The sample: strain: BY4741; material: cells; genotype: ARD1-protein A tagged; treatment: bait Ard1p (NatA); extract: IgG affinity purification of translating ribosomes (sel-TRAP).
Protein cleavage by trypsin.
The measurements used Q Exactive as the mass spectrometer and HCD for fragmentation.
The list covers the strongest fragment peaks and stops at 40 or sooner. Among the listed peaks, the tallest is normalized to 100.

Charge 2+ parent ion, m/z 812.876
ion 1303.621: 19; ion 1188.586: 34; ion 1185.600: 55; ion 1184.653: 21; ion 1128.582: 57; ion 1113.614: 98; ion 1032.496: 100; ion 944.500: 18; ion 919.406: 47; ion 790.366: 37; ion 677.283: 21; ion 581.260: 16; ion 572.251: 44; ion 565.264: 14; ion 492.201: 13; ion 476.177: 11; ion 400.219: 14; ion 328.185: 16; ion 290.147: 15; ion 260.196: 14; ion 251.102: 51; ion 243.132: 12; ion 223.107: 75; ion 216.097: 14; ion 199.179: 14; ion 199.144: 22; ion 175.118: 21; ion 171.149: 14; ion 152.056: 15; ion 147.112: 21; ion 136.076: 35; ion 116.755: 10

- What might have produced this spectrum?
  SYADGVLELNASDDR
How sure: near certain, 99%

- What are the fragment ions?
  - immonium Y, 136.076
- y1, 175.118
- a2, 223.107
- internal LE, 243.132
- b2, 251.102
- y2, 290.147
- b5-H2O, 476.177
- y4, 492.201
- y6, 677.283
- y7, 790.366
- y8, 919.406
- y9, 1032.496
- y11, 1188.586
- y12, 1303.621

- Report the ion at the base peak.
  m/z 1032.496 is assigned as y9, that is, the last 9 residues (LELNASDDR), charge 1+.

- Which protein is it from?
  Replication factor C subunit 4 (RFC4, P40339), residues 70 to 84.

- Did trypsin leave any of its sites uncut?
  There are none.